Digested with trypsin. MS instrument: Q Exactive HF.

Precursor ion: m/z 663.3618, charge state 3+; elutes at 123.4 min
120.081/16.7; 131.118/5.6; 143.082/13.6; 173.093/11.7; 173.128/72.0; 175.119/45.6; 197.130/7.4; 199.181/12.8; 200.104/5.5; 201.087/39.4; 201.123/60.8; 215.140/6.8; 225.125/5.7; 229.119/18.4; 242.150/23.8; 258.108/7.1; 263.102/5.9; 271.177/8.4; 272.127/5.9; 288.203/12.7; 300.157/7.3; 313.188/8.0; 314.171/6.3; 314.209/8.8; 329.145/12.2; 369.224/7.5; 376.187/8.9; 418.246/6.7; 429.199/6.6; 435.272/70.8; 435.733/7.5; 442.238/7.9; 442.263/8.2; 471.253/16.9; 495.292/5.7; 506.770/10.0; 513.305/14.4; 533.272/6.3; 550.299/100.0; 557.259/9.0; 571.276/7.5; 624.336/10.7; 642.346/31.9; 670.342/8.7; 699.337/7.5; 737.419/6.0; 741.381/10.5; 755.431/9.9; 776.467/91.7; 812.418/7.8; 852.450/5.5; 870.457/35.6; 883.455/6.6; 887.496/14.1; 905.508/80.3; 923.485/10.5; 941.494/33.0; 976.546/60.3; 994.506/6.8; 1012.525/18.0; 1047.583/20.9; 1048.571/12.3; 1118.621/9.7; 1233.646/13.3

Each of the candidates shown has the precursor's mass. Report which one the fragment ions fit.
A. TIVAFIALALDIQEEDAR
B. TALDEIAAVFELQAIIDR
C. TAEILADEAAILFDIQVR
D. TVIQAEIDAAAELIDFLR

Which one? D, TVIQAEIDAAAELIDFLR.

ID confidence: 99%
What each peak is: [(175.119, "y1"), (288.203, "y2"), (435.272, "y3"), (550.299, "y4"), (776.467, "y6"), (905.508, "y7"), (976.546, "y8"), (1047.583, "y9"), (1118.621, "y10"), (1233.646, "y11"), (201.123, "b2"), (314.209, "b3"), (442.263, "b4"), (513.305, "b5"), (642.346, "b6"), (755.431, "b7"), (870.457, "b8"), (941.494, "b9"), (1012.525, "b10"), (271.177, "y2-NH3"), (418.246, "y3-NH3"), (533.272, "y4-NH3"), (887.496, "y7-H2O"), (495.292, "b5-H2O"), (624.336, "b6-H2O"), (737.419, "b7-H2O"), (852.450, "b8-H2O"), (923.485, "b9-H2O"), (173.128, "a2"), (143.082, "internal-AA"), (173.093, "internal-AE-CO"), (200.104, "internal-QA"), (201.087, "internal-AE"), (229.119, "internal-ID"), (242.150, "internal-IQ"), (258.108, "internal-DAA"), (263.102, "internal-DF"), (272.127, "internal-AAE"), (300.157, "internal-IDA"), (313.188, "internal-IQA"), (314.171, "internal-AEI"), (329.145, "internal-QAE"), (376.187, "internal-IDF"), (429.199, "internal-AEID"), (120.081, "F immonium")]